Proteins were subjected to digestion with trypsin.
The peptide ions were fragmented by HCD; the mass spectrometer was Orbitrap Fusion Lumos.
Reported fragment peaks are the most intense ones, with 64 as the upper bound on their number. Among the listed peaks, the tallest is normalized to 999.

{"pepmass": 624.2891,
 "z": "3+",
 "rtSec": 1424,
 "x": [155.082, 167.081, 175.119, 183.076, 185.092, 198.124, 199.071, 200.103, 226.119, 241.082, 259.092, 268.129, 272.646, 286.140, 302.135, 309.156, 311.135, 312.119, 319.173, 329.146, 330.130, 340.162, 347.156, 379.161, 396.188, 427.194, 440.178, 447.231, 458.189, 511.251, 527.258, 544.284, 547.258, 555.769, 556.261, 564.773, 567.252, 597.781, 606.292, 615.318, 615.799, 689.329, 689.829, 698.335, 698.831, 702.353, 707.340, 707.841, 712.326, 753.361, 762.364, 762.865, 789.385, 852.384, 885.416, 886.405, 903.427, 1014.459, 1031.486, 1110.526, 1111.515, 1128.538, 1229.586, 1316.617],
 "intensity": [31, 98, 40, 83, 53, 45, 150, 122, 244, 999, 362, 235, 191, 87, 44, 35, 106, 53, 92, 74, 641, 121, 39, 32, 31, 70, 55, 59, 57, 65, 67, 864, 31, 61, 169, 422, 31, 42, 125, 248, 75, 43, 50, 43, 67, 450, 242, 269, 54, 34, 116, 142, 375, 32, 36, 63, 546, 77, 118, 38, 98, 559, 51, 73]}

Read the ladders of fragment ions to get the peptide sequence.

Precursor at m/z 624.2891 and 3+, hence neutral mass 1869.845 Da.

y ladder, starting at 19.018 for water plus a proton, read from the C-terminus:
y1 175.119: +156.101 = R
y3 319.173: +144.054 = a gap consistent with G + S
y4 447.231: +128.058 = Q
y5 544.284: +97.053 = P
y6 615.318: +71.034 = A
y7 702.353: +87.035 = S
y8 789.385: +87.032 = S
y9 903.427: +114.042 = N
y10 1031.486: +128.059 = Q
y11 1128.538: +97.052 = P
y12 1229.586: +101.048 = T
y13 1316.617: +87.031 = S
Beyond the last y ion, up to the whole peptide (MH+): 554.24 = a gap (residues unknown)

In the b series, reading runs from the N-terminus and begins at a proton (1.007):
b2 259.092: +258.085 = perhaps E + E
b3 330.130: +71.038 = A
b4 458.189: +128.059 = Q

Given the precursor mass, the b ion at 458.189 and the y ion at 1316.617 break bonds that are 97.05 apart: P

Result: [gap 258.085]AQPSTPQNSSAPQ[gap 144.054]R, incomplete where a mass is shown.

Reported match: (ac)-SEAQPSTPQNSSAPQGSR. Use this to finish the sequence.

Gap 258.085 -> (ac)-SE (258.085)
Gap 144.054 -> GS (144.053)
Whole peptide: calculated 1869.845 Da, measured 1869.845.

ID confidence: firm, 99%
Peak assignments: 167.081 (int PS-H2O) | 175.119 (y1) | 185.092 (int PS) | 198.124 (int QP-CO) | 200.103 (int AQ) | 226.119 (int QP) | 241.082 (b2-H2O) | 259.092 (b2) | 268.129 (int PST-H2O) | 272.646 (y5++) | 286.140 (int PST) | 302.135 (a3) | 311.135 (int EAQ-H2O) | 312.119 (b3-H2O) | 319.173 (y3) | 329.146 (int EAQ) | 330.130 (b3) | 340.162 (int PQN) | 427.194 (int PQNS) | 440.178 (b4-H2O) | 447.231 (y4) | 458.189 (b4) | 511.251 (int PSTPQ) | 527.258 (y5-NH3) | 544.284 (y5) | 555.769 (y11-H2O++) | 556.261 (y11-NH3++) | 564.773 (y11++) | 606.292 (y12-H2O++) | 615.318 (y6) | 698.335 (y14-H2O++) | 698.831 (y14-NH3++) | 702.353 (y7) | 707.340 (y14++) | 707.841 (y14++ isotope) | 762.364 (y15-H2O++) | 762.865 (y15-H2O++ isotope) | 789.385 (y8) | 885.416 (y9-H2O) | 886.405 (y9-NH3) | 903.427 (y9) | 1014.459 (y10-NH3) | 1031.486 (y10) | 1110.526 (y11-H2O) | 1111.515 (y11-NH3) | 1128.538 (y11) | 1229.586 (y12) | 1316.617 (y13)